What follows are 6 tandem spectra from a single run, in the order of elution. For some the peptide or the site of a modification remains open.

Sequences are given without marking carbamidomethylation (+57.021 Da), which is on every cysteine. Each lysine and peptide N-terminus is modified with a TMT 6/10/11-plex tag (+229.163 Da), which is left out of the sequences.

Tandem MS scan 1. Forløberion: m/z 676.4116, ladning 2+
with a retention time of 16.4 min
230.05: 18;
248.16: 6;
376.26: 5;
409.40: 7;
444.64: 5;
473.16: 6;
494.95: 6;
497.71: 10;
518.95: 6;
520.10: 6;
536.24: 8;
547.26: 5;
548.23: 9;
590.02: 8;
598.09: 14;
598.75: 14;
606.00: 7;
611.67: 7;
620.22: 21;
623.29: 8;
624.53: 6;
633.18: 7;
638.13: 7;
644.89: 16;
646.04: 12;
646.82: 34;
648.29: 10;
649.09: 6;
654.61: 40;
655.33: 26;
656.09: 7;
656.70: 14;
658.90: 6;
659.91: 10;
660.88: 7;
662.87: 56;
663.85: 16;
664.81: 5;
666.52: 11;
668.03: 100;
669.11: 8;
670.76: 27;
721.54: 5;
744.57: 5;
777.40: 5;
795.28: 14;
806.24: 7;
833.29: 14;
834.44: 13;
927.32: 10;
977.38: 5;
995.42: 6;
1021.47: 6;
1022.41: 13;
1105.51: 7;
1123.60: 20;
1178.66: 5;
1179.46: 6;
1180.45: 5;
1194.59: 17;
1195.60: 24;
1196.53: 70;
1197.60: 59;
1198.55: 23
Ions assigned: none made
First choice: unassigned

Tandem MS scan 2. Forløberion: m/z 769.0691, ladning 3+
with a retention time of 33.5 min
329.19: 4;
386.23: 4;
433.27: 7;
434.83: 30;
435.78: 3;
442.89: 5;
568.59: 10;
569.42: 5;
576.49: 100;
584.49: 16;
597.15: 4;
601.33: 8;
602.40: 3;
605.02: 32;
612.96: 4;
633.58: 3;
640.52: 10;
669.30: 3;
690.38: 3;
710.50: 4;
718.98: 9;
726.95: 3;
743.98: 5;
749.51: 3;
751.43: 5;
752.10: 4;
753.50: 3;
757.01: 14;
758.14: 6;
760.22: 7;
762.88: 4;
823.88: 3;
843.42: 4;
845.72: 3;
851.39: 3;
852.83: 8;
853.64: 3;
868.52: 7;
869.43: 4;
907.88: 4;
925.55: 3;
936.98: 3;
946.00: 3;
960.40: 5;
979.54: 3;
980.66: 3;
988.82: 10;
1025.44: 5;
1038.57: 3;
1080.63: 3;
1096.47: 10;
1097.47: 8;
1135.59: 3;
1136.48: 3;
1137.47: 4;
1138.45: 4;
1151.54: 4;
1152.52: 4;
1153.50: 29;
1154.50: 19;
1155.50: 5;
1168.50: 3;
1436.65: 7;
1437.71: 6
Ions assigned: none made
First choice: unknown

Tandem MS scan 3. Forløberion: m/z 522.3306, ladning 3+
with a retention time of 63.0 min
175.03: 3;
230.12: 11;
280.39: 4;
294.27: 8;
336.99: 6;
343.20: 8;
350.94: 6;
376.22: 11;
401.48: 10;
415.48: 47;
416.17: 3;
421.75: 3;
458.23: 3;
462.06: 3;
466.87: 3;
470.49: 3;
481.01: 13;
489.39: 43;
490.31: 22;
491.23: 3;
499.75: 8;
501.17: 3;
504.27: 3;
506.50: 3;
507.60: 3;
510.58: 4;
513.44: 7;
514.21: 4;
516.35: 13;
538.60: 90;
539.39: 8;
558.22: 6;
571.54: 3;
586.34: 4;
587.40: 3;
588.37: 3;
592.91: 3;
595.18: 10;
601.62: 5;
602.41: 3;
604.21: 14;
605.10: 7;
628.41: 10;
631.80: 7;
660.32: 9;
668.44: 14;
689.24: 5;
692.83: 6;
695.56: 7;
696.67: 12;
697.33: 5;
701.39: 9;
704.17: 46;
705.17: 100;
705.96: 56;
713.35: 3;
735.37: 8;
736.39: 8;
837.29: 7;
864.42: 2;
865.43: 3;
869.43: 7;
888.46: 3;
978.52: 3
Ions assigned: y1 +K = 376.22, y3 +DL = 604.21, y4 +M = 735.37, y5 +E = 864.42, b3^2+ +KLE = 415.48, b4^2+ +M = 481.01, b5^2+ +D = 538.60, b6^2+ +L = 595.18, y2 or y6^2+ = 489.39, parent-H2O^3+ = 516.35, y3 iso1 = 605.10
First choice: KLEMDLK isolated at M+1 (prob. 0.85); else other (prob. 0.15)
Residues the ladder does not order: K1-L2

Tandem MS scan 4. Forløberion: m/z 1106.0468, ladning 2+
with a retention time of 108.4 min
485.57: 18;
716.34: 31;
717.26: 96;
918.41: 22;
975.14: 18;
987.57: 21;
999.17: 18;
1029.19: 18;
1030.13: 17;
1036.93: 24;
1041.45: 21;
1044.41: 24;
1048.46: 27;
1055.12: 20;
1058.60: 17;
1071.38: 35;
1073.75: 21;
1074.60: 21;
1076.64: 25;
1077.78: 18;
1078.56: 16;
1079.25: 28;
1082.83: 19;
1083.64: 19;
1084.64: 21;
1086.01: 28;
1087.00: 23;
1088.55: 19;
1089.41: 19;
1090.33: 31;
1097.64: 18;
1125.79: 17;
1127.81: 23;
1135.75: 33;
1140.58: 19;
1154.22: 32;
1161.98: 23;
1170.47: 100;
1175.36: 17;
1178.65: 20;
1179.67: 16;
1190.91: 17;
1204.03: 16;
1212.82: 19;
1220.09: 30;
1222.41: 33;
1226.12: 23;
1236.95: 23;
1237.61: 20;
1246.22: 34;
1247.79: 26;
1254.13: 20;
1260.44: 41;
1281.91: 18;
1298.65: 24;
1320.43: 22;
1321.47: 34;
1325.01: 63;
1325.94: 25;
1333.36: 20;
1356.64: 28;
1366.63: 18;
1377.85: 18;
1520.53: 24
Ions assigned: none made
First choice: unknown

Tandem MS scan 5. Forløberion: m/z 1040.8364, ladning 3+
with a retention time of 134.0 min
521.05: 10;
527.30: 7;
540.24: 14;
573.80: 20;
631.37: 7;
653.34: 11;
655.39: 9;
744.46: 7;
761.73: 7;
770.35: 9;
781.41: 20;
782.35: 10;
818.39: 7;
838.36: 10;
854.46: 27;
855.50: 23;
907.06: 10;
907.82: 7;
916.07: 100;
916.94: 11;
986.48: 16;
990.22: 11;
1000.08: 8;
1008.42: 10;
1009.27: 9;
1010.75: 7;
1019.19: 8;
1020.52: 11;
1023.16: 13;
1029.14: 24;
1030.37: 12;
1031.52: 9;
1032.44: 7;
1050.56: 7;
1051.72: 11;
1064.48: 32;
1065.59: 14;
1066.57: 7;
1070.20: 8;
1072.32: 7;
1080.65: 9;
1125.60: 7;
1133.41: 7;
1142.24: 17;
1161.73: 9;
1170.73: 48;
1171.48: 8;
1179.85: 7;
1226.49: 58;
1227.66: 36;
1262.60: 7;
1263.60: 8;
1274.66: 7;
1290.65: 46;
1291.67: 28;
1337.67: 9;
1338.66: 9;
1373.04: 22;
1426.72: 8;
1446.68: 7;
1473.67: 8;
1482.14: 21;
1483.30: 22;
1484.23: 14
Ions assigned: y6 = 744.46, y9^2+ +RFV = 573.80, y10^2+ +D = 631.37, y16^2+ = 916.07, y18^2+ +PE = 1029.14, y20^2+ +PE = 1142.24, y20^3+ = 761.73, y21^2+ +G = 1170.73, y24^2+ +YLQ = 1373.04, b2 +FY = 540.24, b3 +L = 653.34, b4 +Q = 781.41, b5 +G = 838.36, b7 +PE = 1064.48, b9 +PE = 1290.65, y16-H2O^2+ = 907.06, b11-H2O = 1426.72, a9 = 1262.60, b4 iso1 = 782.35, b7 iso1 = 1065.59, b9 iso1 = 1291.67
First choice: FYLQGPEPEPGQGTEDRFVMYMGSR (prob. 0.90)
Residues the ladder does not order: P6-E7, P8-E9, P10-E15, R17-V19, M20-R25

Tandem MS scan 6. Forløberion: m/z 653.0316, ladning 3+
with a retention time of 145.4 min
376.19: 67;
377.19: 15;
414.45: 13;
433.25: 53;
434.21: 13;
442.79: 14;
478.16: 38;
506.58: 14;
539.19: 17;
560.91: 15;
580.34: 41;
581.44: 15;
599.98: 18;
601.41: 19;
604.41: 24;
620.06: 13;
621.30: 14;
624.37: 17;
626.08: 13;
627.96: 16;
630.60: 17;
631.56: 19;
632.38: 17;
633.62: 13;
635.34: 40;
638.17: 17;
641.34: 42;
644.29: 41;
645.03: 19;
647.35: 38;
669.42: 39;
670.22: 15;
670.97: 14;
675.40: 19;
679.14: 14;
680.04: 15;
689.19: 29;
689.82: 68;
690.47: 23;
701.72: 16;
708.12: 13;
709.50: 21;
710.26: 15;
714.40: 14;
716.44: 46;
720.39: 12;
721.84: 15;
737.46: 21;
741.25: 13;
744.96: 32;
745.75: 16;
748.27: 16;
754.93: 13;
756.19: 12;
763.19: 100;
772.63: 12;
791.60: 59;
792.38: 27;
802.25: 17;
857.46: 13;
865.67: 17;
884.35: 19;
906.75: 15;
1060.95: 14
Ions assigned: none made
First choice: unknown

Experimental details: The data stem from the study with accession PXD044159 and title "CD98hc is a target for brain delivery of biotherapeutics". The sample derives from Homo sapiens. Brain capillaries lysed in DDM buffer, sonicated, reduced/alkylated, TCA-precipitated, LysC/trypsin digested, TMT 10-plex labelled, pooled, high-pH reversed-phase fractionated into 8 fractions; LC-MS2/MS3 on Orbitrap Fusion. Protease used: trypsin. The mass spectrometer used was Orbitrap Fusion, with CID as the fragmentation method. Low-resolution MS/MS; allow 0.5 m/z on fragment masses.